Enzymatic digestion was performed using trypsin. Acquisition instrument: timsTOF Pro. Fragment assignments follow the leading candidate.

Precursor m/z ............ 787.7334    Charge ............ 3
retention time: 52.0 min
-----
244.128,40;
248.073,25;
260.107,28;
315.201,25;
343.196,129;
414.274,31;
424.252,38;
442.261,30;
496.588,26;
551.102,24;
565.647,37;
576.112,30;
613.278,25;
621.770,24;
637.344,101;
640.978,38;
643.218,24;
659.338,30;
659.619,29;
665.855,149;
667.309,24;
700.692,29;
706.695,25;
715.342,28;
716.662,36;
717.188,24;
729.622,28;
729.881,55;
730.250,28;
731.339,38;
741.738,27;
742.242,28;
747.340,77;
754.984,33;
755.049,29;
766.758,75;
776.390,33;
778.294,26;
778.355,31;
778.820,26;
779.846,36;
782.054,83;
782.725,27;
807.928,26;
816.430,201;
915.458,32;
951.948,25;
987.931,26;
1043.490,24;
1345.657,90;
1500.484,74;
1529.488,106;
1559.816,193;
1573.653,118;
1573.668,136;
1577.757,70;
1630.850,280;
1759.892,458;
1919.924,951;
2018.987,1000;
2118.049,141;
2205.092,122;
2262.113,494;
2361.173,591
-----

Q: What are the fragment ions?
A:
m/z 244.128: b3
m/z 260.107: internal-VC(cam)
m/z 315.201: a4
m/z 343.196: b4
m/z 424.252: b5-H2O
m/z 442.261: b5
m/z 637.344: y11²⁺
m/z 665.855: y12²⁺
m/z 729.881: y13²⁺
m/z 731.339: b7
m/z 782.054: p-NH3³⁺
m/z 951.948: y17-NH3²⁺
m/z 1559.816: y14
m/z 1630.850: y15
m/z 1759.892: y16
m/z 1919.924: y17
m/z 2018.987: y18
m/z 2118.049: y19
m/z 2205.092: y20
m/z 2262.113: y21
m/z 2361.173: p

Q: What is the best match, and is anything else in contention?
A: VGSVVC(cam)EATQGSQSPLSETLRR (prob. 99%)

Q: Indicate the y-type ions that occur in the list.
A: y11, y12, y13, y14, y15, y16, y17, y18, y19, y20 and y21.

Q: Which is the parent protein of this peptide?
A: Ig-like domain-containing protein (A0A674D9G4, Salmo trutta), residues 225 to 246 (other genes whose proteins hold it: 1).